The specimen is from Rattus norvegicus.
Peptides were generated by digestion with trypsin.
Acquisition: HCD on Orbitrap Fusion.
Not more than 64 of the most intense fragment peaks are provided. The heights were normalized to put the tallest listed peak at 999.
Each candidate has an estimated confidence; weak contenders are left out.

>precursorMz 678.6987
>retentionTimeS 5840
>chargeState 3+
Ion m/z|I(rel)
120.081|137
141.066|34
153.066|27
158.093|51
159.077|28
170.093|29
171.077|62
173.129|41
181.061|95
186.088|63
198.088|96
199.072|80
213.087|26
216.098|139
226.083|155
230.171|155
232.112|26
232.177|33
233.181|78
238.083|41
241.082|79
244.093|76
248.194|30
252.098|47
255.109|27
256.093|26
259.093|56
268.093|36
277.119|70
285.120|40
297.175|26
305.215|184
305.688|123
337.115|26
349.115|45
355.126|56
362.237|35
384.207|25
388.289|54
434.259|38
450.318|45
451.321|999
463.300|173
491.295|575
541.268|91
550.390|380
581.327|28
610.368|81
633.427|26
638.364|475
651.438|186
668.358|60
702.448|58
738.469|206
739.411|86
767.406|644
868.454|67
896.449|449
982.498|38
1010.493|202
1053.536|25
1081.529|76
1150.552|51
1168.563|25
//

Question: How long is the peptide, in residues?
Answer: Residue count: 12.

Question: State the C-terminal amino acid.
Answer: K (lysine).

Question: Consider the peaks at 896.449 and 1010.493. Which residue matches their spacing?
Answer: The gap comes to 114.044. The residue that fits is asparagine (N), residue mass 114.043.

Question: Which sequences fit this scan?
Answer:
  [TMTpro]-WFEENASQSTVK[TMTpro]: 0.99

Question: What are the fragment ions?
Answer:
120.081	F immonium
141.066	int AS-H2O
158.093	int NA-CO
159.077	int AS
186.088	int NA
198.088	int SQ-H2O
216.098	int SQ
226.083	int EN-H2O
241.082	int EE-H2O
244.093	int EN
259.093	int EE
277.119	int FE
305.215	cleaved tag
451.321	y1
463.300	a1
491.295	b1
550.390	y2
610.368	a2
633.427	y3-H2O
638.364	b2
651.438	y3
738.469	y4
739.411	a3
767.406	b3
868.454	a4
896.449	b4
982.498	a5
1010.493	b5
1053.536	a6
1081.529	b6
1150.552	b7-H2O
1168.563	b7

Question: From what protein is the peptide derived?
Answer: Interleukin enhancer-binding factor 2 (Ilf2, Q7TP98), residues 283 to 294.

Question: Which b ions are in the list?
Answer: b1, b2, b3, b4, b5, b6 and b7.